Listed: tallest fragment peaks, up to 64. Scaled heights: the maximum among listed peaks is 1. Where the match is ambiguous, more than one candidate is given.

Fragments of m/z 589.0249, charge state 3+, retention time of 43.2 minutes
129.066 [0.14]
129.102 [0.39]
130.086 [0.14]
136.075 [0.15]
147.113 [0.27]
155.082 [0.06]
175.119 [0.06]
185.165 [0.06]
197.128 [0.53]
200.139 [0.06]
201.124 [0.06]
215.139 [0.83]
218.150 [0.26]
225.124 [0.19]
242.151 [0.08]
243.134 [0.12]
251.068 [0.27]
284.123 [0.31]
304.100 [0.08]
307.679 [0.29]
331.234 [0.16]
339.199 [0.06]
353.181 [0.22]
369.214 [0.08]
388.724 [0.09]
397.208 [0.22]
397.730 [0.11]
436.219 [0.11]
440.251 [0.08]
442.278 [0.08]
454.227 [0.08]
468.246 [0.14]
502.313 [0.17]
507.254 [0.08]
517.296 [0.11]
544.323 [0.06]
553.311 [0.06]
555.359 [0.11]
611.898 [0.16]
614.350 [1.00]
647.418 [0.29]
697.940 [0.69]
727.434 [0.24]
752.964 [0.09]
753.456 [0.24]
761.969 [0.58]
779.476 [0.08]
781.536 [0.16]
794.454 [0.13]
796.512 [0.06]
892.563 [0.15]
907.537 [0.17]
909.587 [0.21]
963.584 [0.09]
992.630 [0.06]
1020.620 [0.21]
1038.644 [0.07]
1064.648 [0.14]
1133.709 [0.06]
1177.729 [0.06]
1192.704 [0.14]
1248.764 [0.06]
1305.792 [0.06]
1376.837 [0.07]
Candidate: EIQTAIRLLLPGELAK - confident
Theoretical neutral mass: 1764.0509 Da
Explained intensity: 71%
Cleavages seen: 12 of 15
Precursor neutral mass: 1764.053 Da
Order taken from the database: E1-I2, R7-L9
Ion assignments: y(6)+ (614.350) | a(2)+ (215.139) | y(13)++ (697.940) | y(14)++ (761.969) | y(1)-H2O+ (129.102) | int. PGE (284.123) | y(12)++ (647.418) | y(6)++ (307.679) | y(1)+ (147.113) | y(2)+ (218.150) | y(14)-NH3++ (753.456) | y(7)+ (727.434) | b(3)-H2O+ (353.181) | int. LPGE (397.208) | b(9)-H2O+ (1020.620) | b(2)-H2O+ (225.124) | b(8)-H2O+ (907.537) | y(3)+ (331.234) | y(11)++ (611.898) | y(1)-NH3+ (130.086) | int. PGELA (468.246) | b(7)-H2O+ (794.454) | b(2)+ (243.134) | y(5)+ (517.296) | y(10)++ (555.359) | b(7)-H2O++ (397.730) | y(14)-H2O++ (752.964) | int. TAIR (442.278) | b(4)-H2O+ (454.227) | int. IQ (242.151) | y(2)-H2O+ (200.139) | y(2)-NH3+ (201.124) | int. PG (155.082) | b(10)-H2O+ (1133.709) | b(12)+ (1305.792) | b(11)+ (1248.764)

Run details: Taxonomy: Pocillopora acuta. Recorded for this sample: material: whole larvae (pool of 10); time: planula larva. Peptides were generated by digestion with trypsin. Acquired on Q Exactive HF with HCD.